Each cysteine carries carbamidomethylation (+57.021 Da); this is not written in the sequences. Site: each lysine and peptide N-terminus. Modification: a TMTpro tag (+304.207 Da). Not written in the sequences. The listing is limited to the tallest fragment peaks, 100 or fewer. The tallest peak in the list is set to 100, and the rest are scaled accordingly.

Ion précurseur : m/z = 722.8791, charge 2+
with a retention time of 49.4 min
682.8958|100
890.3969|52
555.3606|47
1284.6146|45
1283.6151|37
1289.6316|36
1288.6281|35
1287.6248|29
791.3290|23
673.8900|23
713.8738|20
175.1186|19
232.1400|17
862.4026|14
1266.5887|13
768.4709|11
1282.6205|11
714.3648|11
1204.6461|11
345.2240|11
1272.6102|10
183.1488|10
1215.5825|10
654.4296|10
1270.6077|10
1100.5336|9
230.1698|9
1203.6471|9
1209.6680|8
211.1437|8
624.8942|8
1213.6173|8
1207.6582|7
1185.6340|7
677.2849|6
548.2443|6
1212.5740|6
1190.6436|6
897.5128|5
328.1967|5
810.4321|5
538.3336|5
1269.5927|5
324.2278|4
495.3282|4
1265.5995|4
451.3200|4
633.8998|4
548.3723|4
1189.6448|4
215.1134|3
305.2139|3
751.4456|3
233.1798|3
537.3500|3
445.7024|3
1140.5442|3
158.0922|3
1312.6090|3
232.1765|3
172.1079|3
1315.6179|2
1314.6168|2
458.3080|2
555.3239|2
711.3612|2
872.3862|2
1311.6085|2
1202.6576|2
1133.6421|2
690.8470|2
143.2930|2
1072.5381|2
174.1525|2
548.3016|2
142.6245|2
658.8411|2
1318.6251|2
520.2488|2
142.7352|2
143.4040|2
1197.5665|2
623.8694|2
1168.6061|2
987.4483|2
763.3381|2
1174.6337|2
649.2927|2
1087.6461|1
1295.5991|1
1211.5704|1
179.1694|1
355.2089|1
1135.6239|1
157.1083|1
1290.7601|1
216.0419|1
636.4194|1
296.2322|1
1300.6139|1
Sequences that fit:
1) Y[Phospho]ENVPLIGR (0.99)
Modifications: phosphorylation on Y1
Chemical formula: C56[13C]7H103N14[15N]2O20P
Calculated monoisotopic mass: 1443.7448 Da
Precursor error: -0.8 ppm
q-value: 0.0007
From protein: Protein tweety homolog 2 (TTYH2, Q9BSA4)
Residues: 494-502
Residues whose order the peaks leave open: none
Ions assigned: 157.1083: y1-H2O | 158.0922: y1-NH3 | 175.1186: y1 | 215.1134: y2-NH3 | 216.0419: immonium Y(ph) | 232.1400: y2 | 305.2139: whole tag | 324.2278: internal PLI | 328.1967: y3-NH3 | 345.2240: y3 | 458.3080: y4 | 520.2488: a1 | 538.3336: y5-NH3 | 548.2443: b1 | 555.3606: y5 | 649.2927: a2 | 654.4296: y6 | 673.8900: precursor-H3PO4++ | 677.2849: b2 | 713.8738: precursor-H2O++ | 714.3648: precursor-NH3++ | 751.4456: y7-NH3 | 763.3381: a3 | 768.4709: y7 | 791.3290: b3 | 862.4026: a4 | 872.3862: b4-H2O | 890.3969: b4 | 897.5128: y8 | 987.4483: b5 | 1072.5381: a6 | 1100.5336: b6 | 1213.6173: b7

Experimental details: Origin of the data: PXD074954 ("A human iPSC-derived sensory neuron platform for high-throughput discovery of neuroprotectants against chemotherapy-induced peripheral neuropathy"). This sample is of Homo sapiens origin. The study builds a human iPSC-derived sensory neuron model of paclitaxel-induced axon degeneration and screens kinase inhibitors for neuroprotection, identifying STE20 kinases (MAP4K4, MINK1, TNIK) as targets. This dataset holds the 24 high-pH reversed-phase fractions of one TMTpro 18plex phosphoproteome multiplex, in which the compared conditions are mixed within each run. The sample: run type: fraction series; extract: Fe-NTA phosphopeptide enrichment; fraction: 14. Proteins were subjected to digestion with trypsin. The mass spectrometer used was Orbitrap Ascend, with HCD as the fragmentation method.